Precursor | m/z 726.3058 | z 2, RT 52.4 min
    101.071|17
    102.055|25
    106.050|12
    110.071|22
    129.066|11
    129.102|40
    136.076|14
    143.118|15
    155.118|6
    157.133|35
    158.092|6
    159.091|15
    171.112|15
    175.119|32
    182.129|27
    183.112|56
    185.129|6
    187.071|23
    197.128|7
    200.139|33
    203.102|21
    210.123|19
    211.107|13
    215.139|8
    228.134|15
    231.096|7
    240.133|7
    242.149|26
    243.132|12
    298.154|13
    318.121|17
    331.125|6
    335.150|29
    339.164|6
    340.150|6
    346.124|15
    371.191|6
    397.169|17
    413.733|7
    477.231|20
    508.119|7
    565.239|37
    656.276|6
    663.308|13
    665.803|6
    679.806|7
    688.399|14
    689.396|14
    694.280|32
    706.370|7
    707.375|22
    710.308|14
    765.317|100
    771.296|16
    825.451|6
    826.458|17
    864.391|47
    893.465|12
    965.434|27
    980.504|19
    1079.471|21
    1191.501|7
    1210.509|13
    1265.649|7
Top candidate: QVEGMEDWKQDS - strong
Modified residues: none
Calculated mass: 1450.6035 Da
Intensity explained: 21%
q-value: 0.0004
Protein match: Zinc-alpha-2-glycoprotein (AZGP1, P25311)
Location: 76-87
Organism: Homo sapiens
Observed mass: 1450.597 Da
Peptide ends: one end was not made by the enzyme
Residues the ladder does not order: Q1-V2, E3-D7, K9-D11
Peak labels:
m/z 106.050: y1 +S
m/z 477.231: y4 +KQD
m/z 663.308: y5 +W
m/z 228.134: b2 +QV
m/z 331.125: y3-H2O
m/z 210.123: b2-H2O
m/z 211.107: b2-NH3
m/z 339.164: b3-H2O
m/z 340.150: b3-NH3
m/z 397.169: b4-NH3
m/z 656.276: b6-H2O
m/z 771.296: b7-H2O
m/z 101.071: a1
m/z 200.139: a2
m/z 102.055: imm E
m/z 159.091: imm W

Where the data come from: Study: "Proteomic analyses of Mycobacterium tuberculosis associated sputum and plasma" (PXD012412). The study covers Mycobacterium tuberculosis and Homo sapiens. Experimental condition: extract: FASP tryptic digest. Peptides were generated by digestion with trypsin. How were the spectra acquired? On Q Exactive, using HCD.